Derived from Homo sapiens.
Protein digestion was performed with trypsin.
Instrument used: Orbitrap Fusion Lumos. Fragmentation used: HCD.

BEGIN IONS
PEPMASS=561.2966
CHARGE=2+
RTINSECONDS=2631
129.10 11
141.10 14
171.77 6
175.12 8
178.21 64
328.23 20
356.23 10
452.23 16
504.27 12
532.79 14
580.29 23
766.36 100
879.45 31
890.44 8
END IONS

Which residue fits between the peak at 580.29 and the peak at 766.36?
That is a gap of 186.07, so it matches tryptophan (W) (residue mass 186.08).

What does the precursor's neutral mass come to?
It comes to 1120.579 Da, via (m/z − 1.00728) × 2.

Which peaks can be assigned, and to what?
- y1 +R, 175.12
- y3 +NY, 452.23
- y4 +Q, 580.29
- y5 +W, 766.36
- y6 +L, 879.45
- b2 +K(+114.04)L, 356.23
- a2, 328.23

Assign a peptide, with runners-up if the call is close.
K(+114.04)LWQNYR, probability 99%